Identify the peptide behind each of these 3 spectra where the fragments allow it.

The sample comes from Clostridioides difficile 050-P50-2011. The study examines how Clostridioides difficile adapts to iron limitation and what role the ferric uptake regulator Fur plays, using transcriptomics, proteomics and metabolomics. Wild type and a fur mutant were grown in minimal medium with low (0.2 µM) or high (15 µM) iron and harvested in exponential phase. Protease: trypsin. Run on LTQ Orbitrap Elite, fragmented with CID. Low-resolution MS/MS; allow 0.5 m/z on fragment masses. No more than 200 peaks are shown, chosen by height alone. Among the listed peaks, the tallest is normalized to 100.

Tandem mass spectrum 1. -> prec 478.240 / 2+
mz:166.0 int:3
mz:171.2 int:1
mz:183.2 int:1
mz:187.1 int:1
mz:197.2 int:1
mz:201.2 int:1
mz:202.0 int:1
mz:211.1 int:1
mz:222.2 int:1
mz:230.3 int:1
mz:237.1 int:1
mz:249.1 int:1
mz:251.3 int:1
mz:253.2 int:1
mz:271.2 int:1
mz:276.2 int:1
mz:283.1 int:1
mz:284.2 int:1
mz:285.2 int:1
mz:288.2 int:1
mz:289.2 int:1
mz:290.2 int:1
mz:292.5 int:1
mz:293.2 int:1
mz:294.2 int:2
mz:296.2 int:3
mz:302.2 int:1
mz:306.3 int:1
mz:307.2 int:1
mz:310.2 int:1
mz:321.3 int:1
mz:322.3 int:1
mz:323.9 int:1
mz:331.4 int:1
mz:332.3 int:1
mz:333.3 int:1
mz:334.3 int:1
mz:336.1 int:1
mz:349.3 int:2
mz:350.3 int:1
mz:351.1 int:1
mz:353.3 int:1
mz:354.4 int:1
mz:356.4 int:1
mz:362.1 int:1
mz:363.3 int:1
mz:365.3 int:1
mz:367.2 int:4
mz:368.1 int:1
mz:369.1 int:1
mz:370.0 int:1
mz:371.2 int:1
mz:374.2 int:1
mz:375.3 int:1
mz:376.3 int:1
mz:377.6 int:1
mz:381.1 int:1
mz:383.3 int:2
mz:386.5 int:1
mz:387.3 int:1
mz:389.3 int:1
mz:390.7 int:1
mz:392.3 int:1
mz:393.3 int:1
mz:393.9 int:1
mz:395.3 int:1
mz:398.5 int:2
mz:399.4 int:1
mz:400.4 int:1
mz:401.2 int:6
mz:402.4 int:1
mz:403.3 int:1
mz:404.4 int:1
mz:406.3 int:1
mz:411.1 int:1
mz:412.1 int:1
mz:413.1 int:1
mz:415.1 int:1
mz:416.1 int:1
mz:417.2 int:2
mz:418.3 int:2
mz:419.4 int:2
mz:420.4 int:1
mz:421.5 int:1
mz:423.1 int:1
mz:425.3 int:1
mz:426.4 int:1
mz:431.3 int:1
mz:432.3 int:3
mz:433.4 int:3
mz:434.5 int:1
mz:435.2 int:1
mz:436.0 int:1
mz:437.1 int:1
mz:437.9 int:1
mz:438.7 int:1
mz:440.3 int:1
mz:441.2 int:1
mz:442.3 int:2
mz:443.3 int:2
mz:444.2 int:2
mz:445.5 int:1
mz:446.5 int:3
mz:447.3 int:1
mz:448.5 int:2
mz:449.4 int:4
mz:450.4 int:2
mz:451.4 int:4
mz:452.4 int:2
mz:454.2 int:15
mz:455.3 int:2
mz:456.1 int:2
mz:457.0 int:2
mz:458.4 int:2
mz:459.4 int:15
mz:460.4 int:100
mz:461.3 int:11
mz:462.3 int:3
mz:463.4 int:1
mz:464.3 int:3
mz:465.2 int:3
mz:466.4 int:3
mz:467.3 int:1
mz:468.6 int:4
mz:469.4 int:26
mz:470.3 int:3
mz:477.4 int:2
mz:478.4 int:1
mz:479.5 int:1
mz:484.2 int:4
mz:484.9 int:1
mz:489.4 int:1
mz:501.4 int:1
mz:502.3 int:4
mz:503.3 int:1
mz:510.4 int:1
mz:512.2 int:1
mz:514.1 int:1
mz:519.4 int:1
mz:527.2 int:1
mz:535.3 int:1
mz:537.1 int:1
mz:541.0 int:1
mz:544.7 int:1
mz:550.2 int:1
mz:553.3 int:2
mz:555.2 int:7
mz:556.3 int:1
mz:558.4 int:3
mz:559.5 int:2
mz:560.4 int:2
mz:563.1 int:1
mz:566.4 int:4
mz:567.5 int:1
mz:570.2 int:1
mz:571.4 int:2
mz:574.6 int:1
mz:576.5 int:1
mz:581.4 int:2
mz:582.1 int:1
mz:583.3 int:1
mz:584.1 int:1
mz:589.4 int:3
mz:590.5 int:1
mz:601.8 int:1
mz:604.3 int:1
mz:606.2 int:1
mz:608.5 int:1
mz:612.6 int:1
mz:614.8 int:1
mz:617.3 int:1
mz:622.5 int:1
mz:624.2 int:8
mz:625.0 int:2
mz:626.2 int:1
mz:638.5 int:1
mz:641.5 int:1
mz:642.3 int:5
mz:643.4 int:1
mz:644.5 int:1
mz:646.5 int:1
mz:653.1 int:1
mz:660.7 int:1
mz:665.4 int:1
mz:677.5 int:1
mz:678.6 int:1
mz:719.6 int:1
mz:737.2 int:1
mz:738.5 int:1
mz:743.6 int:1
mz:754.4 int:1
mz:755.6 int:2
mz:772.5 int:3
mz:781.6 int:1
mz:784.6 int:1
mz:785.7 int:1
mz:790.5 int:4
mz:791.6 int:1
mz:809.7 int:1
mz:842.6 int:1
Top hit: ISISTSGGSF [0.99]
Matched intensity: 22%
Organism: Homo sapiens
Order not shown by the fragments: I1-I3, G7-S9
Fragment matches:
| m/z | ion |
|---|---|
| 166.0 | y1 |
| 296.2 | b3-H2O |
| 367.2 | y4 |
| 368.1 | y4 isotope |
| 383.3 | b4-H2O |
| 401.2 | b4 |
| 402.4 | b4 isotope |
| 454.2 | y5 |
| 455.3 | y5 isotope |
| 469.4 | parent-H2O^2 |
| 484.2 | b5-H2O |
| 502.3 | b5 |
| 503.3 | b5 isotope |
| 555.2 | y6 |
| 556.3 | y6 isotope |
| 571.4 | b6-H2O |
| 589.4 | b6 |
| 590.5 | b6 isotope |
| 642.3 | y7 |
| 643.4 | y7 isotope |
| 772.5 | b9-H2O |
| 790.5 | b9 |
| 791.6 | b9 isotope |

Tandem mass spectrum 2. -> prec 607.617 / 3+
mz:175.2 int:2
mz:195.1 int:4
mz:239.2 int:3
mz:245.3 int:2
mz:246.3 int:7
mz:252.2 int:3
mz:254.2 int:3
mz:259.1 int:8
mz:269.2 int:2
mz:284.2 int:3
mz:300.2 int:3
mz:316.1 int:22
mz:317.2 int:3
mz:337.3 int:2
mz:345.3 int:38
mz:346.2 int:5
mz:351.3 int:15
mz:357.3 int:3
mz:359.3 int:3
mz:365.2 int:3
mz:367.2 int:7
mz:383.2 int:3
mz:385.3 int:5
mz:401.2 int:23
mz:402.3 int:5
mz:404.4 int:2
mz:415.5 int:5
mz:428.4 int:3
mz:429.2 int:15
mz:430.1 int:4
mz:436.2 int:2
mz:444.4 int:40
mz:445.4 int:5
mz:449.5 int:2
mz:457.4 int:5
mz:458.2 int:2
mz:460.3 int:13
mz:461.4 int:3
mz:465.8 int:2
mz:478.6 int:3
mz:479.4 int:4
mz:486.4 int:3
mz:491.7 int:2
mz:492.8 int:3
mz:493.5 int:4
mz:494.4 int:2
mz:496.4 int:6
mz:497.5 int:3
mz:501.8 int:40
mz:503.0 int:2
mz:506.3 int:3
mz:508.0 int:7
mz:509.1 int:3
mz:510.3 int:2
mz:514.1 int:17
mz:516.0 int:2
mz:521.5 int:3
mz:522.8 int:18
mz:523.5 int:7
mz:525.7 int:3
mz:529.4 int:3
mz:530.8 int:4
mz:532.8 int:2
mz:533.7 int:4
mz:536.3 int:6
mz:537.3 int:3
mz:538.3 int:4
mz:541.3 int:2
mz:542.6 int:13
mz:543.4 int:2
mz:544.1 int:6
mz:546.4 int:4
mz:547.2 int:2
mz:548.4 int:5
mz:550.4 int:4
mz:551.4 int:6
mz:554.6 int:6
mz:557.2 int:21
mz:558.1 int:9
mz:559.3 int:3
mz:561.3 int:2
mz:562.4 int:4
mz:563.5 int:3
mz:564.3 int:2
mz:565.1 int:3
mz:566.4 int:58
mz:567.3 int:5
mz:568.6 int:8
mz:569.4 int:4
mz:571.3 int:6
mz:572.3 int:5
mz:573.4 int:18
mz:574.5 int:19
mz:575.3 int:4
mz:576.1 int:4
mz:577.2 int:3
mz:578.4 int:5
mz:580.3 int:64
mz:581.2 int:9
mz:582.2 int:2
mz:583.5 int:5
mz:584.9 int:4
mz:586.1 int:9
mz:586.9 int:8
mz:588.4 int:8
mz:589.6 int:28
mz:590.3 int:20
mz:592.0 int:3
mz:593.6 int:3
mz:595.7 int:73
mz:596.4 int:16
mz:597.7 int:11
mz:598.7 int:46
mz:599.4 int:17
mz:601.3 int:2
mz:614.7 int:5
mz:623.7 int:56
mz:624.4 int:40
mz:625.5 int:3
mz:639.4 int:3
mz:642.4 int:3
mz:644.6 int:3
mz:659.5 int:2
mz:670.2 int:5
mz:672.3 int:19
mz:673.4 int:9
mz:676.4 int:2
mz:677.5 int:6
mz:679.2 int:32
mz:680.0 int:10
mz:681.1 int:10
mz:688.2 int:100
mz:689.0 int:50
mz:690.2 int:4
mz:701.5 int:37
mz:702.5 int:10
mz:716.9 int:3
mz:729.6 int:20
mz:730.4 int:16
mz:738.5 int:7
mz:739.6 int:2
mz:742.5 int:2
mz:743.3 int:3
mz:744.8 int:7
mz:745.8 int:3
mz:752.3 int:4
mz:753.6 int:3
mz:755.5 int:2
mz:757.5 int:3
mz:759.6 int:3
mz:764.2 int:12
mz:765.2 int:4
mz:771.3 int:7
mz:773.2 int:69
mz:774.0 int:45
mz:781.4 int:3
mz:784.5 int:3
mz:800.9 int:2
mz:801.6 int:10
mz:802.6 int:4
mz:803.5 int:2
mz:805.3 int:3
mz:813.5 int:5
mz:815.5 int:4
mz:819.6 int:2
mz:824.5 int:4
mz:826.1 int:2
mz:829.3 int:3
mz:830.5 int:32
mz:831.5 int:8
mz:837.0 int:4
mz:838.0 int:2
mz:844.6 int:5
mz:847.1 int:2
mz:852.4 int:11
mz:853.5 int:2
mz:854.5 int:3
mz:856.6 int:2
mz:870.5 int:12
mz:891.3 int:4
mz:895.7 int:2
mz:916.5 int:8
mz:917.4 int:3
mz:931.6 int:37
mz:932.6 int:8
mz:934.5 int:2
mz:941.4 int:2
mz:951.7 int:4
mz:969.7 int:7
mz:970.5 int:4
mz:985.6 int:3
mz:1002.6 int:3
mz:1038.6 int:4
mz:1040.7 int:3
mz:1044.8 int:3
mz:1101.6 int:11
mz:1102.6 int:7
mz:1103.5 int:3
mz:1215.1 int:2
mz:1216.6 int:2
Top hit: QM(ox)GLEDEN(deam)GEIKDLGR [0.98]
Matched intensity: 33%
Organism: Clostridioides difficile
Order not shown by the fragments: Q1-M2, G3-L4, L14-G15
Fragment matches:
| m/z | ion |
|---|---|
| 175.2 | y1 |
| 259.1 | b2-NH3 |
| 316.1 | b3-NH3 |
| 345.3 | y3 |
| 351.3 | y6^2 |
| 429.2 | b4-NH3 |
| 430.1 | b4-NH3 isotope |
| 444.4 | y8^2 |
| 460.3 | y4 |
| 461.4 | y4 isotope |
| 501.8 | y9^2 |
| 557.2 | b5-H2O or y10-H2O^2 |
| 566.4 | y10^2 |
| 588.4 | y5 |
| 623.7 | y11^2 |
| 672.3 | b6-H2O or b12-H2O^2 |
| 688.2 | y12^2 |
| 701.5 | y6 |
| 702.5 | y6 isotope |
| 773.2 | y14^2 |
| 830.5 | y7 |
| 831.5 | y7 isotope |
| 870.5 | y8-NH3 |
| 1002.6 | y9 |

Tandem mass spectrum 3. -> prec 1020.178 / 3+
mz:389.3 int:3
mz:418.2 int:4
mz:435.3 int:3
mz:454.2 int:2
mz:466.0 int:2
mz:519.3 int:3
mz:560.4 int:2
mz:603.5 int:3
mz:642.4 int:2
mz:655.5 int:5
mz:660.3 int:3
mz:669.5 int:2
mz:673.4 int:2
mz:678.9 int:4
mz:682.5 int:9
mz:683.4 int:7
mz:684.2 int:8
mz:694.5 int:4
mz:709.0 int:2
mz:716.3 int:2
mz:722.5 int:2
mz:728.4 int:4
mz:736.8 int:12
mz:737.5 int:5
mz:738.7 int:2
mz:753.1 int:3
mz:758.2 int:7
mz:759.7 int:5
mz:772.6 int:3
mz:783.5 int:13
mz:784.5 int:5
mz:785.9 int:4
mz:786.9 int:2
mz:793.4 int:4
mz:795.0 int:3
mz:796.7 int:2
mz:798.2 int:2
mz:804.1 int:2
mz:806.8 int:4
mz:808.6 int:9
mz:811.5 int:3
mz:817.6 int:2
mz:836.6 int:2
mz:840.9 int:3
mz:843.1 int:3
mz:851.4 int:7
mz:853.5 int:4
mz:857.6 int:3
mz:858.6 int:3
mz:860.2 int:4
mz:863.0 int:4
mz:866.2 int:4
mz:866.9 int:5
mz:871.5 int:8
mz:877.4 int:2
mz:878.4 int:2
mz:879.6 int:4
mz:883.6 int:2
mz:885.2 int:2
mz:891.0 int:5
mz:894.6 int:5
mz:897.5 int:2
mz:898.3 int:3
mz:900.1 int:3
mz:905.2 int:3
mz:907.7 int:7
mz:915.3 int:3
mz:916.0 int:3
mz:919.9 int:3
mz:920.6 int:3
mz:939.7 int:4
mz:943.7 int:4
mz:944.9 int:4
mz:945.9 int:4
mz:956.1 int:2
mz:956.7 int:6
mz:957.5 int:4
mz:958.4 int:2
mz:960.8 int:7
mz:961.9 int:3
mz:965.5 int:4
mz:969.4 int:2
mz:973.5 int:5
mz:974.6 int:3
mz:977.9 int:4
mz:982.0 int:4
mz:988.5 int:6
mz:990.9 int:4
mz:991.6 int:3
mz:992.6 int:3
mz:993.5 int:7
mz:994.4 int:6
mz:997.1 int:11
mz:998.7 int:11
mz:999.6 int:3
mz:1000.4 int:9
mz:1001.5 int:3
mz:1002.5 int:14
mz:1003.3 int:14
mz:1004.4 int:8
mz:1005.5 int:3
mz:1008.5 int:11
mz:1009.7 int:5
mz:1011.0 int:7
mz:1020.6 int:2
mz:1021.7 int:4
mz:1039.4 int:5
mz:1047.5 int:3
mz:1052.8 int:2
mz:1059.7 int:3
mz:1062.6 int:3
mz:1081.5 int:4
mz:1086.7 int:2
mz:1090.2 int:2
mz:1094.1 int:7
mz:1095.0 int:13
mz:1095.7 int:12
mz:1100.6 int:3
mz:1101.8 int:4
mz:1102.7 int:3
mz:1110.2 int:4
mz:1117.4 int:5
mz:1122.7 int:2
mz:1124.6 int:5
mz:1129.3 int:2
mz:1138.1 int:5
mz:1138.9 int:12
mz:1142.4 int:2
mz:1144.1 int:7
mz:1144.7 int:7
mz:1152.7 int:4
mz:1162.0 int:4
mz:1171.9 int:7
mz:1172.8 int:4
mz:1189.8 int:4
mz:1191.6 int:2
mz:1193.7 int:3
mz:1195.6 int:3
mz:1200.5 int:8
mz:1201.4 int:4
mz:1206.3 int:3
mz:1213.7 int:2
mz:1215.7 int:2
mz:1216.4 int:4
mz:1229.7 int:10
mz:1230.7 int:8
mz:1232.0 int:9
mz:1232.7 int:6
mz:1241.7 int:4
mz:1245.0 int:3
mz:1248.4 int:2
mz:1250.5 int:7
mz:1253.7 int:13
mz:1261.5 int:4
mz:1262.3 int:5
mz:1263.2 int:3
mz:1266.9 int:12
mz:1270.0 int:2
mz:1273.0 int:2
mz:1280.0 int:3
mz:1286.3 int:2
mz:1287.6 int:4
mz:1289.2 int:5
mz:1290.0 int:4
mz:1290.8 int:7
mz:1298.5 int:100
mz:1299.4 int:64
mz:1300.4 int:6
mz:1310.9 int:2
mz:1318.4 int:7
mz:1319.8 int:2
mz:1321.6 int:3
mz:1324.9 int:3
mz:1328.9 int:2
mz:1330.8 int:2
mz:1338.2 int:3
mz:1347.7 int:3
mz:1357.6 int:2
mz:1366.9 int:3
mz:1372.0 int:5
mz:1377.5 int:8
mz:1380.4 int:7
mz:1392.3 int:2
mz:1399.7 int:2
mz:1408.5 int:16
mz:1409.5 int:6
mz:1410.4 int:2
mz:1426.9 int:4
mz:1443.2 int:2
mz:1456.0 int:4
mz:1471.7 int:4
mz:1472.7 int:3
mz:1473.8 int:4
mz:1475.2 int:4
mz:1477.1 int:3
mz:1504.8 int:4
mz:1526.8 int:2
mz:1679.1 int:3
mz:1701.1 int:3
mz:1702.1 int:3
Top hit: ELGYPVLVRPSYVLGGQGM(ox)EITYN(deam)EEK [0.60] or ELGYPVLVRPSYVLGGQGM(ox)EITYNEEK picked at isotope +1 [0.30] or ELGYPVLVRPSYVLGGQ(deam)GM(ox)EITYNEEK [0.05]
Fragment matches under the best match:
| m/z | ion |
|---|---|
| 736.8 | y13^2 |
| 871.5 | b8 |
| 897.5 | y7 |
| 1095.0 | y19^2 |
| 1124.6 | b10 |
| 1298.5 | y23^2 |
| 1408.5 | y25^2 |
| 1473.8 | b13 |